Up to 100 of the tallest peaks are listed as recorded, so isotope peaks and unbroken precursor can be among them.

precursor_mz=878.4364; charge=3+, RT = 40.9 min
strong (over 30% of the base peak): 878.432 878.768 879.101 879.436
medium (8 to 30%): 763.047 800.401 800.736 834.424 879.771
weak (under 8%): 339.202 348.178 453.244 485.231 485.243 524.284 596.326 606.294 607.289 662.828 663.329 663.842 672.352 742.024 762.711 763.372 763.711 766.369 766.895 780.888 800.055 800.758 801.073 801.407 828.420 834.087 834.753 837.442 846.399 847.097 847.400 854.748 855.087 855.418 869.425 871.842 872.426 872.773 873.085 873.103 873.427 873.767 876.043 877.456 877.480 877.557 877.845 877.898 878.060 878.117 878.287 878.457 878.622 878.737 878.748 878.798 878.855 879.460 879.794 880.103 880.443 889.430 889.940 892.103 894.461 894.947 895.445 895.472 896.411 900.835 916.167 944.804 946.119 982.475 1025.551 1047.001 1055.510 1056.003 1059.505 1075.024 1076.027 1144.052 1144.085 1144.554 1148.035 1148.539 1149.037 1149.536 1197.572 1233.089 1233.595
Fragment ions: 348.18 = y3, 485.23 = y4, 846.40 = y7, 606.29 = y10^2, 662.83 = y11^2, 1055.51 = y17^2, 1148.04 = y19^2, 1197.57 = y20^2, 1233.09 = y21^2, 854.75 = y22^3, 339.20 = b4, 524.28 = b6, 894.46 = b16^2, 1075.02 = b19^2, 872.43 = precursor-H2O^3, 878.43 = precursor^3, 663.33 = y11^2 isotope, 855.09 = y22^3 isotope, 855.42 = y22^3 2nd isotope, 1056.00 = y17^2 isotope, 1148.54 = y19^2 isotope, 1149.04 = y19^2 2nd isotope, 1149.54 = y19^2 3rd isotope, 1233.60 = y21^2 isotope
Likeliest peptide: APAVGQFWHVTDLHLDPTYHITD, almost certain
Modifications: none
Error: +6.2 ppm
Share of listed intensity explained: 23%
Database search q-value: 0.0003
Source protein: Cyclic GMP-AMP phosphodiesterase SMPDL3A (Smpdl3a, P70158)
Protein positions: 31-53
Protein's organism: Mus musculus
Precursor neutral mass: 2632.287 Da

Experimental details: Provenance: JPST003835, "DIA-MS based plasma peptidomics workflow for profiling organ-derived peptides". Sampled organism(s): Mus musculus. Sample conditions: material: kidney; extract: endogenous peptide extract. Digestion enzyme: none used. The mass spectrometer was timsTOF HT.